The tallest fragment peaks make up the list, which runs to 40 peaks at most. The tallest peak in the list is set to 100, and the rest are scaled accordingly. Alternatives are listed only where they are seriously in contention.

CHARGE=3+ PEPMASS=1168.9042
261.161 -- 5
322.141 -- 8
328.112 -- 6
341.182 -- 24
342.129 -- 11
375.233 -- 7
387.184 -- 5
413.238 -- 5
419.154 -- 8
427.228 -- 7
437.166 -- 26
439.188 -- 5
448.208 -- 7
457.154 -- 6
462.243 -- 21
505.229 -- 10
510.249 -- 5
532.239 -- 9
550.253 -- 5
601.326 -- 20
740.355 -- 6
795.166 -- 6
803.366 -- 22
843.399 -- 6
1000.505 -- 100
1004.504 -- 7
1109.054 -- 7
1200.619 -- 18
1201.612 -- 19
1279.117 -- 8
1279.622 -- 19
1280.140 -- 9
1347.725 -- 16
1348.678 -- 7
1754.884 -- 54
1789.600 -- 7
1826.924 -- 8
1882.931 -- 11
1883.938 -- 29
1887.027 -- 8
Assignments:
375.233 y3 +ISR
601.326 y5 +PE
1000.505 y9
1200.619 y11 +SL
1347.725 y12 +F
1754.884 y15 +PFY
1882.931 y17 +GA
1279.117 y23²⁺
322.141 b3 +GYT
437.166 b4 +D
550.253 b5 +I
419.154 b4-H2O
532.239 b5-H2O
328.112 int DPD
342.129 int PDE
413.238 int DILA
439.188 int PDEP
457.154 int DPDE
462.243 int PVHGA
1201.612 y11 isotope
1279.622 y23²⁺ isotope
1280.140 y23²⁺ 2nd isotope
Likeliest peptide: GYTDILAVDPDEPVHGAPFYFSLPNTSPEISR, probability 90%
Monoisotopic mass: 3503.6885 Da; Share of listed intensity explained: 69%; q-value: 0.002; From protein: Desmocollin-3 (DSC3, Q14574); Protein positions: 590-621; Protein's organism: Homo sapiens; Precursor neutral mass: 3503.691 Da; Order taken from the database: G1-T3, L6-D9, P10-H15, G16-A17, P18-Y20, S22-L23, P24-S27, P28-E29, I30-R32

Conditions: The biological source of the sample is Homo sapiens. Sample conditions: material: skin, hip; extract: insoluble ECM fraction (CNBr digest). Digestion enzyme: trypsin. Instrument and fragmentation method: LTQ Orbitrap Velos, HCD.